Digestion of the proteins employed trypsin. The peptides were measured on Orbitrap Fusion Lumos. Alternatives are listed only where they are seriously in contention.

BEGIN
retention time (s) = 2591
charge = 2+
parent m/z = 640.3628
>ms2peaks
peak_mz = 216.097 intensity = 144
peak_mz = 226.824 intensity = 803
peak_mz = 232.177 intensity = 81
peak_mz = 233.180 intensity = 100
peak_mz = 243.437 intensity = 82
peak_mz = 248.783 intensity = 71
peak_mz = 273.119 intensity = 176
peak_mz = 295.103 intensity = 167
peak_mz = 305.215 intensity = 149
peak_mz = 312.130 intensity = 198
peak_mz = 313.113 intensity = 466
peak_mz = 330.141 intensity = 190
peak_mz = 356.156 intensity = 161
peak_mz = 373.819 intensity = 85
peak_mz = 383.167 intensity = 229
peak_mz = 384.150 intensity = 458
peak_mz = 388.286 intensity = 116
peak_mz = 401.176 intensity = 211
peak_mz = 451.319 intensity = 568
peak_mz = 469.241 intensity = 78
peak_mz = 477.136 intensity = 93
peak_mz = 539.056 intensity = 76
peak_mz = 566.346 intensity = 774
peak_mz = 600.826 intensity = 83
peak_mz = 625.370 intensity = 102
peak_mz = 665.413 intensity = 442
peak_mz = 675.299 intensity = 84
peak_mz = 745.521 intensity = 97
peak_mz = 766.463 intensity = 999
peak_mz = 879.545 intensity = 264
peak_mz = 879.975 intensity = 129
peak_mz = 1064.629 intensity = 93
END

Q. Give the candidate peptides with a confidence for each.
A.
* QSNALTVDK[+304.2071] (99%)

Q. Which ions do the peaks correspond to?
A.
216.097,b2
273.119,internal SNA
305.215,cleaved tag
312.130,b3-H2O
313.113,b3-NH3
330.141,b3
383.167,b4-H2O
384.150,b4-NH3
401.176,b4
451.319,y1
566.346,y2
665.413,y3
766.463,y4
879.545,y5
1064.629,y7